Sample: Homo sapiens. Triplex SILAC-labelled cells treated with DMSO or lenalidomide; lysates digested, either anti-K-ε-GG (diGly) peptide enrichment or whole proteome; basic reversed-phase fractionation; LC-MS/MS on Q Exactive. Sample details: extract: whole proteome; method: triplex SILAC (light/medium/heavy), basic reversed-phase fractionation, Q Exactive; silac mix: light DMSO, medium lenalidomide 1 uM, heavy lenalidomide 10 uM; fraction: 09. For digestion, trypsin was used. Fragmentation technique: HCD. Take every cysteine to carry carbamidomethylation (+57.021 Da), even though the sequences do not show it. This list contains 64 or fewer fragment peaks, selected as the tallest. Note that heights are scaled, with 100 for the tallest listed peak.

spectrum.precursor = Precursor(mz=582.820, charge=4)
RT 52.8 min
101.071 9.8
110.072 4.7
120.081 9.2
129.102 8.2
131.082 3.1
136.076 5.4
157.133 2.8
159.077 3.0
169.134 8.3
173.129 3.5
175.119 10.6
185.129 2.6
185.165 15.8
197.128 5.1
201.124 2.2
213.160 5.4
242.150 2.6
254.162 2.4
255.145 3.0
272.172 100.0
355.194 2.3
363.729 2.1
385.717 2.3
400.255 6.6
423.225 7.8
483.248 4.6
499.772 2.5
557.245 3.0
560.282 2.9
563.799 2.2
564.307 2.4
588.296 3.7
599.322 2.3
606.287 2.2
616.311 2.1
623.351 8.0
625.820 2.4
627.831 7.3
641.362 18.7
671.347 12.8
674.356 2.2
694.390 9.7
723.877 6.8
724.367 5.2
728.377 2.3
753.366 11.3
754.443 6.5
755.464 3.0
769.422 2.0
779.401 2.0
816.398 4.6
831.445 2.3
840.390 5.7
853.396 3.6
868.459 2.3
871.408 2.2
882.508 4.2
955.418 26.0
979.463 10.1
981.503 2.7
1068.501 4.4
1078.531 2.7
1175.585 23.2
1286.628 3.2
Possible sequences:
  SAKLPGSIQPVYGAQHPPLDPR (90%)
Mods: none | Molecular formula: C105H166N30O30 | Cleavages seen: 10 of 21 | From protein: TBC1 domain family member 22B (TBC1D22B, Q9NU19) | Location: 13-34 | Protein's organism: Homo sapiens | Precursor neutral mass: 2327.251 Da
Fragment matches:
101.071 9.8 immonium Q
110.072 4.7 immonium H
120.081 9.2 ?
129.102 8.2 ?
131.082 3.1 a2
136.076 5.4 immonium Y
157.133 2.8 ?
159.077 3.0 b2
169.134 8.3 internal-PV-CO
173.129 3.5 internal-SI-CO
175.119 10.6 y1
185.129 2.6 ?
185.165 15.8 ?
197.128 5.1 internal-PV
201.124 2.2 internal-SI
213.160 5.4 ?
242.150 2.6 internal-IQ
254.162 2.4 y2-H2O
255.145 3.0 y2-NH3
272.172 100.0 y2
355.194 2.3 ?
363.729 2.1 ?
385.717 2.3 ?
400.255 6.6 b4
423.225 7.8 internal-PPLD
483.248 4.6 ?
499.772 2.5 ?
557.245 3.0 ?
560.282 2.9 ?
563.799 2.2 ?
564.307 2.4 ?
588.296 3.7 ?
599.322 2.3 ?
606.287 2.2 ?
616.311 2.1 internal-PVYGAQ
623.351 8.0 b7-H2O
625.820 2.4 y11 2+
627.831 7.3 ?
641.362 18.7 b7
671.347 12.8 ?
674.356 2.2 ?
694.390 9.7 y6
723.877 6.8 y13 2+
724.367 5.2 ?
728.377 2.3 ?
753.366 11.3 ?
754.443 6.5 b8
755.464 3.0 ?
769.422 2.0 ?
779.401 2.0 y14-NH3 2+
816.398 4.6 ?
831.445 2.3 y7
840.390 5.7 ?
853.396 3.6 ?
868.459 2.3 ?
871.408 2.2 ?
882.508 4.2 b9
955.418 26.0 ?
979.463 10.1 ?
981.503 2.7 ?
1068.501 4.4 ?
1078.531 2.7 ?
1175.585 23.2 ?
1286.628 3.2 ?